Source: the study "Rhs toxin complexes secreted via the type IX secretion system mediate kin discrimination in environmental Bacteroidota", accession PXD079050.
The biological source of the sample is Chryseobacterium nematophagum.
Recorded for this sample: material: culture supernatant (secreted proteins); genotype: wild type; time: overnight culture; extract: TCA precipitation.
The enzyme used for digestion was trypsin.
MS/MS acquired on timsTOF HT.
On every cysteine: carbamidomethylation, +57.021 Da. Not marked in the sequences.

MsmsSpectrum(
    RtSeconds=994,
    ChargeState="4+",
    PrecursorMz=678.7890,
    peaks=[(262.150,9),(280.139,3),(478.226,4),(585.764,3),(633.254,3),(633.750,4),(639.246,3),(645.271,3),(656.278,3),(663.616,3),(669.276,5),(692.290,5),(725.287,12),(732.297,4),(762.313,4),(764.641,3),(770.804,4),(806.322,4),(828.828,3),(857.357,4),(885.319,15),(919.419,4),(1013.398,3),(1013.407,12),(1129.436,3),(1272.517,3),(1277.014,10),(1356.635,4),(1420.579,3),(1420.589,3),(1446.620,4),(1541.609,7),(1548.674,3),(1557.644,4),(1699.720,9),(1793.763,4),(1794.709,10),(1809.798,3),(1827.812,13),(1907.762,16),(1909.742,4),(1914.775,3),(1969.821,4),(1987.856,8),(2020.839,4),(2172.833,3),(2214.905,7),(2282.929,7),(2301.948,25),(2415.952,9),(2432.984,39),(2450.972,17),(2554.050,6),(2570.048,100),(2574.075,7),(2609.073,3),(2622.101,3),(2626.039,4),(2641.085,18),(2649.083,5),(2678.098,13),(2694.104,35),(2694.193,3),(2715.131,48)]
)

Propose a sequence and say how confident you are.
- AAHMSGHLNHNYNHDKCSCTDSR (prob. 99%)

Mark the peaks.
262.150 y2, 280.139 b3, 478.226 y4, 585.764 b11^2, 633.254 y10^2, 692.290 b7, 725.287 y6, 828.828 y13^2, 857.357 y21^3, 885.319 y7, 919.419 b9, 1013.407 y8, 1277.014 y21-17^2, 1699.720 b15, 1809.798 b16-18, 1827.812 b16, 1907.762 y15, 1969.821 b17-18, 1987.856 b17, 2020.839 y16, 2214.905 y18, 2301.948 y19, 2415.952 y20-17, 2432.984 y20, 2450.972 b21, 2570.048 y21, 2641.085 y22

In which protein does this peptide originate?
TonB C-terminal domain-containing protein (D1631_06030, A0A3M7TFV9), residues 97 to 119 (other genes whose proteins hold it: 1).

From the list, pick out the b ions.
b3, b7, b9, b11, b15, b16, b17 and b21.

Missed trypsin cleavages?
n = 1; after K16.